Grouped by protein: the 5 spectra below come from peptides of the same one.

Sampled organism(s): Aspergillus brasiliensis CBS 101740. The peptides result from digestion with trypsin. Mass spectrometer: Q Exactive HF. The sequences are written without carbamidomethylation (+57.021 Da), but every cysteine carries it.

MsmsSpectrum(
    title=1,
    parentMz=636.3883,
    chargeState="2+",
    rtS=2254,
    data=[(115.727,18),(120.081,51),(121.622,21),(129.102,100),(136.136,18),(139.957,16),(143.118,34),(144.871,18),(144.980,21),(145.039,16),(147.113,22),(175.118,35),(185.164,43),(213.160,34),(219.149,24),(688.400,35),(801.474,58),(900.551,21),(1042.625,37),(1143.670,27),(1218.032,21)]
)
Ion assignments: 175.118 is y1 +R | 688.400 is y6 | 801.474 is y7 +L | 900.551 is y8 +V | 1042.625 is y10 +AA | 1143.670 is y11 +T
Top hit: KTAAVLALTEVR [near certain]

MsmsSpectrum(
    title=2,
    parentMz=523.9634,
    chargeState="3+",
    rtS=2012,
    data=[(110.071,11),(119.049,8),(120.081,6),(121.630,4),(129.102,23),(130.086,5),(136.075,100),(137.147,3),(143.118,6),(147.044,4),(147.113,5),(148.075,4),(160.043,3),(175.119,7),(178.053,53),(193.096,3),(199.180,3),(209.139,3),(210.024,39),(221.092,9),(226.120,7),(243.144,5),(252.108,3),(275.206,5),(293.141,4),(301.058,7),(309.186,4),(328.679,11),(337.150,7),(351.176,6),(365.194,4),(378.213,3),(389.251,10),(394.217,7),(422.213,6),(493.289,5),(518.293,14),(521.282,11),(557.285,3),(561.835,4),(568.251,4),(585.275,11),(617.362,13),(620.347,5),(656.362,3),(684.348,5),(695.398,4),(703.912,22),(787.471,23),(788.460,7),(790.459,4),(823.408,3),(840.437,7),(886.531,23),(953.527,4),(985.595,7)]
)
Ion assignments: 147.113 is y1 +K | 275.206 is y2 +K | 389.251 is y3 +N | 518.293 is y4 +E | 617.362 is y5 +V | 309.186 is y5^2 | 787.471 is y7 +GL | 886.531 is y8 +V | 985.595 is y9 +V | 561.835 is y10^2 +H | 703.912 is y13^2 +GLN | 221.092 is b2 +YG | 585.275 is b5 +LNH | 293.141 is b5^2 | 684.348 is b6 +V | 840.437 is b8 +VG | 953.527 is b9 +L | 129.102 is y1-H2O | 130.086 is y1-NH3 | 695.398 is y13-NH3^2 | 568.251 is b5-NH3 | 823.408 is b8-NH3 | 193.096 is a2 | 557.285 is a5 | 243.144 is internal NK | 252.108 is internal NH | 351.176 is internal NHV | 365.194 is internal LNH | 422.213 is internal GLNH | 110.071 is immonium H | 136.075 is immonium Y
Top hit: YGLNHVVGLVENKK [near certain]

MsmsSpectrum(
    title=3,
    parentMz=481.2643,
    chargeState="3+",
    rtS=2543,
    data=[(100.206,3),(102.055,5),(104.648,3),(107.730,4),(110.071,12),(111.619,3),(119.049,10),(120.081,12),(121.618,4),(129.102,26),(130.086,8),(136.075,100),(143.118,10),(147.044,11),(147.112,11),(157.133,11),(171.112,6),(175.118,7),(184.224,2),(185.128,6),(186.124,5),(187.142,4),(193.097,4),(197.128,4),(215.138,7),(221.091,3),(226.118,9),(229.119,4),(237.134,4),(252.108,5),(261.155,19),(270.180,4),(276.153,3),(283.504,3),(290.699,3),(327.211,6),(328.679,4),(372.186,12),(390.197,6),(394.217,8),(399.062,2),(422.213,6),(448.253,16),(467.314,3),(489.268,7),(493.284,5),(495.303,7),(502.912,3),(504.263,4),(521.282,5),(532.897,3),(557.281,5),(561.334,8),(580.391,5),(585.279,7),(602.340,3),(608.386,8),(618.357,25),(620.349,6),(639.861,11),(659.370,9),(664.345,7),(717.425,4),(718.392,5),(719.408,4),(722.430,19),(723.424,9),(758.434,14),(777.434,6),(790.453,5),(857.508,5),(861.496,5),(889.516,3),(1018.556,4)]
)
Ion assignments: 147.112 is y1 +K | 261.155 is y2 +N | 390.197 is y3 +E | 489.268 is y4 +V | 659.370 is y6 +GL | 758.434 is y7 +V | 857.508 is y8 +V | 639.861 is y12^2 | 221.091 is b2 +YG | 585.279 is b5 +LNH | 129.102 is y1-H2O | 130.086 is y1-NH3 | 372.186 is y3-H2O | 193.097 is a2 | 557.281 is a5 | 270.180 is internal VGL | 422.213 is internal GLNH | 102.055 is immonium E | 110.071 is immonium H | 136.075 is immonium Y
Top hit: YGLNHVVGLVENK [near certain]

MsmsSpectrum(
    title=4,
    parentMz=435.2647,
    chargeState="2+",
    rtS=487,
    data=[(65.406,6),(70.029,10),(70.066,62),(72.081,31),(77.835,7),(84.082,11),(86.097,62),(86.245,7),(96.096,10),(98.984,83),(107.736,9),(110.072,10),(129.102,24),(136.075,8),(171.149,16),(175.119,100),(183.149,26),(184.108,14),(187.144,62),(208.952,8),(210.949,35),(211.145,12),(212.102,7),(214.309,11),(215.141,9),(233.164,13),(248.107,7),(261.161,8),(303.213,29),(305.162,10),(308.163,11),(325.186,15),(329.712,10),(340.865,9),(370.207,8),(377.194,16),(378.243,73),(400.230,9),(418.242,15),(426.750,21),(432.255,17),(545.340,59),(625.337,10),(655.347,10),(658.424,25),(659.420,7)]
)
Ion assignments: 175.119 is y1 +R | 303.213 is y2 +K | 432.255 is y3 +E | 545.340 is y4 +I | 658.424 is y5 +L | 329.712 is y5^2 | 378.243 is y6^2 +P | 212.102 is b2 +NP | 325.186 is b3 +L | 308.163 is b3-NH3 | 184.108 is a2 | 426.750 is p-NH3^2 | 183.149 is internal PL-CO | 211.145 is internal PL | 70.066 is immonium P | 84.082 is immonium K-NH3 | 86.097 is immonium L/I
Top hit: NPLIEKR [near certain]

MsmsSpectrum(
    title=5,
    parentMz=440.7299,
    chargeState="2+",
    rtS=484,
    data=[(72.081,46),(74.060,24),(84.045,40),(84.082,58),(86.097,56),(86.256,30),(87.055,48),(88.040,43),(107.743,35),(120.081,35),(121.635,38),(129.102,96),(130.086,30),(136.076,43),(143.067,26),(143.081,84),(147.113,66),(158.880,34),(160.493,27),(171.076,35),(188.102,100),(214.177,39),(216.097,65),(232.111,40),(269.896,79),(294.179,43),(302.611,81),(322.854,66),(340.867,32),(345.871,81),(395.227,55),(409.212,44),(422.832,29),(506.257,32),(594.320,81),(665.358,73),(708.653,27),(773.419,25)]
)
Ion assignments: 147.113 is y1 +K | 294.179 is y2 +F | 395.227 is y3 +T | 594.320 is y5 +AQ | 665.358 is y6 +A | 216.097 is b2 +NT | 129.102 is y1-H2O | 130.086 is y1-NH3 | 506.257 is y4-NH3 | 87.055 is a1 | 188.102 is a2 | 74.060 is immonium T | 84.045 is immonium Q-NH3 | 84.082 is immonium K-NH3 | 120.081 is immonium F
Top hit: NTAAQTFK [near certain]

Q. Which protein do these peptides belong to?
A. 60S ribosomal protein L7A (ASPBRDRAFT_73682, A0A1L9UNP3).

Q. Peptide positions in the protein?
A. NPLIEKR (207-213), NTAAQTFK (268-275), YGLNHVVGLVENK (317-329), YGLNHVVGLVENKK (317-330), KTAAVLALTEVR (376-387).

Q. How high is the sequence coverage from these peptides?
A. The covered part amounts to 41 of 442 residues (9%).